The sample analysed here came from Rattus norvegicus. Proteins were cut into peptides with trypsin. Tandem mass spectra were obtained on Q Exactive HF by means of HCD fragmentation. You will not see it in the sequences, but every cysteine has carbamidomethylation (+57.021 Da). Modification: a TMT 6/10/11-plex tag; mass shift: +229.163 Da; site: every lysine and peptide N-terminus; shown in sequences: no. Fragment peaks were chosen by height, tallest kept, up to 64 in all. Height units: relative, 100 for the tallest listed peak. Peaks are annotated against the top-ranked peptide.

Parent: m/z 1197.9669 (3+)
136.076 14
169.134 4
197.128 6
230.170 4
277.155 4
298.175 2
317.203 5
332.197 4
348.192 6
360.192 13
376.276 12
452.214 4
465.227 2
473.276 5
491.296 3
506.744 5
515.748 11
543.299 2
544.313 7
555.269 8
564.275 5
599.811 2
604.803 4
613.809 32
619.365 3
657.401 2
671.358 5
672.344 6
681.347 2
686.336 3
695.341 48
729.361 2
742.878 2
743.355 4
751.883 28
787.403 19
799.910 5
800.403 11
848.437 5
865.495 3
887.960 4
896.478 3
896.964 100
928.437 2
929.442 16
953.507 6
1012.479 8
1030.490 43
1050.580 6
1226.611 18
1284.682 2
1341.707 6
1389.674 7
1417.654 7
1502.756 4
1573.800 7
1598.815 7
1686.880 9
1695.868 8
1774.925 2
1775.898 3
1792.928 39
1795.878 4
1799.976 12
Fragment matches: 376.276 is y1+ +K | 619.365 is y3+ +QD | 865.495 is y5+ +FV | 1050.580 is y7+ +GQ | 1284.682 is y9+ +PH | 1341.707 is y10+ +G | 671.358 is y10++ | 1598.815 is y13+ +GAE | 799.910 is y13++ | 1695.868 is y14+ +P | 848.437 is y14++ | 1792.928 is y15+ +P | 896.964 is y15++ | 953.507 is y16++ +L | 317.203 is b1+ +S | 543.299 is b3+ +PE | 672.344 is b4+ +E | 729.361 is b5+ +G | 800.403 is b6+ +A | 929.442 is b7+ +E | 1030.490 is b8+ +T | 1226.611 is b10+ +PV | 1389.674 is b11+ +Y | 1502.756 is b12+ +L | 1573.800 is b13+ +A | 1686.880 is b14+ +L | 1799.976 is b15+ +L | 1774.925 is y15-H2O+ | 1775.898 is y15-NH3+ | 887.960 is y15-H2O++ | 1012.479 is b8-H2O+ | 169.134 is internal PV-CO | 197.128 is internal PV | 277.155 is internal YL | 298.175 is internal TPV | 348.192 is internal YLA | 360.192 is internal PVY | 452.214 is internal PPGAE | 473.276 is internal PVYL | 544.313 is internal PVYLA | 657.401 is internal PVYLAL | 136.076 is imm(Y) | 230.170 is cleaved tag
ID: SPEEGAETPVYLALLPPGAEGPHGQFVQDK [99%]
Modified residues: only the fixed ones | Chemical formula: C157[13C]8H253N37[15N]2O50 | Calculated mass: 3590.8663 Da | Precursor mass error: +3.5 ppm | Intensity explained: 68% | Cleavages seen: 21 of 29 | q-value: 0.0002 | Residues the ladder does not order: P2-E3, P9-V10, G18-E20, P22-H23, G24-Q25, F26-V27, Q28-D29